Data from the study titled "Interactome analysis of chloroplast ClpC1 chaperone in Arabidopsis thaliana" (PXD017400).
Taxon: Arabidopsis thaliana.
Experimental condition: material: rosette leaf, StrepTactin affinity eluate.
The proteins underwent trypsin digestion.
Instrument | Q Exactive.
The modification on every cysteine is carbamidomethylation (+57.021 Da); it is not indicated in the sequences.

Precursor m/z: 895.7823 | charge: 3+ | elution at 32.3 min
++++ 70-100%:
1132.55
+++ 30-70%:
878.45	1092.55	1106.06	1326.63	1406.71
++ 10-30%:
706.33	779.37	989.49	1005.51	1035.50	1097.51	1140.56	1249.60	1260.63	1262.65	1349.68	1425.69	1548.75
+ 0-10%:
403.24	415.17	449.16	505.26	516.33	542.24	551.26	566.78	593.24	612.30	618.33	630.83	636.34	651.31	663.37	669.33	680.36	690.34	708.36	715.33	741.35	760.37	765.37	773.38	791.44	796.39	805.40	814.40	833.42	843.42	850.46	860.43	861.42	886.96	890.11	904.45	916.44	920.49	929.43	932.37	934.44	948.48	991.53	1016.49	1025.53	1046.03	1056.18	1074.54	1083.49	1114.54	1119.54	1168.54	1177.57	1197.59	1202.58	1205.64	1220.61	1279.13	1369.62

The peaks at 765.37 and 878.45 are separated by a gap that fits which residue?
The interval measures 113.08 and matches leucine or isoleucine (L/I), residue mass 113.08.

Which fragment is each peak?
505.26 y5, 618.33 y6, 948.48 y10, 1035.50 y11, 1132.55 y12, 566.78 y12++, 1260.63 y13, 630.83 y13++, 680.36 y14++, 773.38 y16++, 904.45 y18++, 989.49 y20++, 1046.03 y21++, 1197.59 y24++, 1279.13 y25++, 708.36 b6, 765.37 b7, 878.45 b8, 1025.53 b9, 1140.56 b10, 1326.63 b12, 1425.69 b13, 1114.54 y12-H2O, 690.34 b6-H2O, 860.43 b8-H2O, 861.42 b8-NH3, 890.11 parent-NH3+++

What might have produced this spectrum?
KYDSTLGIFDADVKPSGDSALSVDGK [0.99]